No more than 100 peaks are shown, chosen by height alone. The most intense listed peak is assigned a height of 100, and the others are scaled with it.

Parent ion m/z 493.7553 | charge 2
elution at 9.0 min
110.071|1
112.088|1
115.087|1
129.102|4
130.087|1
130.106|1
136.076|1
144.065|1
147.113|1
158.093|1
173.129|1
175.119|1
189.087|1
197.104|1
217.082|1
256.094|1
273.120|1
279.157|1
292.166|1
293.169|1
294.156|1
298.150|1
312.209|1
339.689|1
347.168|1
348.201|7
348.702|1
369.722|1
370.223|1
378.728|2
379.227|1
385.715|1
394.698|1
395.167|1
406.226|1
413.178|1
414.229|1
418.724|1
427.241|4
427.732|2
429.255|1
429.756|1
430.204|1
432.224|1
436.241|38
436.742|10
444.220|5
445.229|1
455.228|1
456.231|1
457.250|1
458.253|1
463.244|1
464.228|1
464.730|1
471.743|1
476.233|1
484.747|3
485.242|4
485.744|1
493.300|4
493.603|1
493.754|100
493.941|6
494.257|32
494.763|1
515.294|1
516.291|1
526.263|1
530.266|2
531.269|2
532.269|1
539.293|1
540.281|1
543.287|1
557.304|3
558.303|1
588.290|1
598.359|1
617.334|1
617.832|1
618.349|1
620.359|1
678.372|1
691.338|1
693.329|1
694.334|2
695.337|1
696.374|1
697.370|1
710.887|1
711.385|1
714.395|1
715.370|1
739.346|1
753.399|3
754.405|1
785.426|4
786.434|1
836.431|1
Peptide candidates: {"DTGRLPGRD": "99%"}
PTMs: none | Molecular formula: C39H67N15O15 | Monoisotopic mass: 985.4941 Da | Mass error: +2.0 ppm | Matched intensity: 79% | Backbone bonds with an ion: 7 of 8 | Source protein: LPS biosynthesis protein-like protein (Amuc_1750, B2UML2)
Matched peaks: 347.17 is y3, 444.22 is y4, 557.30 is y5, 279.16 is y5^2, 385.72 is y7^2, 436.24 is y8^2, 217.08 is b2, 430.20 is b4, 543.29 is b5, 697.37 is b7, 427.24 is b8^2, 273.12 is y2-NH3, 539.29 is y5-H2O, 540.28 is y5-NH3, 696.37 is y6-NH3, 348.20 is y6-H2O^2, 753.40 is y7-NH3, 427.73 is y8-NH3^2, 256.09 is b3-H2O, 413.18 is b4-NH3, 526.26 is b5-NH3, 836.43 is b8-NH3, 418.72 is b8-NH3^2, 189.09 is a2, 515.29 is a5, 484.75 is precursor-H2O^2, 485.24 is precursor-NH3^2, 493.75 is precursor^2, 112.09 is immonium R-NH3, 348.70 is y6-H2O^2 13C, 436.74 is y8^2 13C, 485.74 is precursor-NH3^2 13C, 494.26 is precursor^2 13C, 494.76 is precursor^2 13C2, 558.30 is y5 13C, 754.41 is y7-NH3 13C

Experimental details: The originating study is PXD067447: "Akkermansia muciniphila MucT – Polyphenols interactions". Source species: Akkermansia muciniphila ATCC BAA-835. Sample details: strain: MucT (ATCC BAA-835); material: cells; medium: basal medium; treatment: vehicle control; time: 21 h. Digestion was done with trypsin. Acquired on Orbitrap Exploris 480 with HCD.